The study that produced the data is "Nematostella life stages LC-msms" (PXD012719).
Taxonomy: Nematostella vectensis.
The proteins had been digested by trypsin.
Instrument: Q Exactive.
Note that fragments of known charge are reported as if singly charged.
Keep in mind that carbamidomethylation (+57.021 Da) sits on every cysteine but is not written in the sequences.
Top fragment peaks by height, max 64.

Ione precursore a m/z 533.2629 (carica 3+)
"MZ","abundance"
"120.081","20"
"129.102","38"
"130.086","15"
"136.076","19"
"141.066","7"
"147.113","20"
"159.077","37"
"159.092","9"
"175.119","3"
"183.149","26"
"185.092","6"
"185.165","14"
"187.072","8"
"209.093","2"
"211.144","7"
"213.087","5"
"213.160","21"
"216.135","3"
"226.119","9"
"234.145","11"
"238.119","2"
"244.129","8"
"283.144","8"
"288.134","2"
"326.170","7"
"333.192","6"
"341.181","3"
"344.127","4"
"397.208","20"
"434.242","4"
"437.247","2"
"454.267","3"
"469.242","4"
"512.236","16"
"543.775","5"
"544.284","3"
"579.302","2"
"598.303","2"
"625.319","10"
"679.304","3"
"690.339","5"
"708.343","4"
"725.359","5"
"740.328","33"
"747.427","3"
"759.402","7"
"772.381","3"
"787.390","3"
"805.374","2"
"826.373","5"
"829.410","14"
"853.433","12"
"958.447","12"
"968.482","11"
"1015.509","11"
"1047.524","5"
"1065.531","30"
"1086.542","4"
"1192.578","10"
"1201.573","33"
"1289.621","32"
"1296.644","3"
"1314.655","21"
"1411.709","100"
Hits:
- DAPIDKEGFLDYSK | 0.99
Mods: none
Molecular formula: C72H108N16O25
Error: -0.2 ppm
Share of listed intensity explained: 61%
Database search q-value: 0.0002
From protein: EF-hand domain-containing protein (NEMVEDRAFT_v1g240868, A7RUY1)
Organism: Nematostella vectensis
Neutral mass: 1596.767 Da
Order not fixed by the main ion series: D1-A2
Fragment assignments: 147.113 is y1, 234.145 is y2, 625.319 is y5, 772.381 is y6, 829.410 is y7, 958.447 is y8, 1314.655 is y11, 1411.709 is y12, 187.072 is b2, 397.208 is b4, 512.236 is b5, 1086.542 is b10, 543.775 is b10²⁺, 1201.573 is b11, 129.102 is y1-H2O, 130.086 is y1-NH3, 216.135 is y2-H2O, 1296.644 is y11-H2O, 159.077 is a2, 183.149 is internal-PI-CO, 211.144 is internal-PI, 244.129 is internal-DK, 326.170 is internal-PID, 454.267 is internal-PIDK, 120.081 is F immonium, 136.076 is Y immonium